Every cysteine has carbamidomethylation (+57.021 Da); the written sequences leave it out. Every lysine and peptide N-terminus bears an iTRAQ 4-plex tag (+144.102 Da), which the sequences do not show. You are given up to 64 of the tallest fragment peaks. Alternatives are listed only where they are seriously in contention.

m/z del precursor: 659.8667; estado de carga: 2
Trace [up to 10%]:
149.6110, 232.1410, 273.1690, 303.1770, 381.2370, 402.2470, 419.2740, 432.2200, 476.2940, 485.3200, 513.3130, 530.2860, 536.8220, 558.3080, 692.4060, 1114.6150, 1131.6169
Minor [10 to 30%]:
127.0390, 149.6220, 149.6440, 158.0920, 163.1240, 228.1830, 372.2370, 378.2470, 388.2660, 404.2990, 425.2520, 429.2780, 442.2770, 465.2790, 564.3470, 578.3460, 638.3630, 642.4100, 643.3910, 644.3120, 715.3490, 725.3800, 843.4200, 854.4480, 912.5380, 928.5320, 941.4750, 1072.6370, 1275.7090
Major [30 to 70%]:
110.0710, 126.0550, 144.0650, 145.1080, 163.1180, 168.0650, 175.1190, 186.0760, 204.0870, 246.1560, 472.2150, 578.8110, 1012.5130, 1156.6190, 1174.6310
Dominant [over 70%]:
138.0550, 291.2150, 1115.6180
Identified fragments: {"y1": 291.2150, "y2": 378.2470, "y3": 465.2790, "y4": 564.3470, "b1": 232.1410, "b2": 303.1770, "b3": 432.2200, "b7": 854.4480, "b8": 941.4750, "imm H": 110.0710, "cleaved tag": 145.1080}
Sequence: SAESHVVSSK (0.90)
Formula: C50[13C]6H95N15[15N]2O19 | Mass error: +4.3 ppm | Intensity explained: 17% | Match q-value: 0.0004 | Protein: Fibrous sheath-interacting protein 2 (Fsip2, A2ARZ3) | Position in protein: 6785-6794 | Measured neutral mass: 1317.719 Da

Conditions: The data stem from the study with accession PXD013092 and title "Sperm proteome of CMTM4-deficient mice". Organism of origin: Mus musculus. Sample details: material: sperm; itraq mix: Cmtm4 knockout and wild type. Proteins were subjected to digestion with trypsin. These spectra were measured on Q Exactive.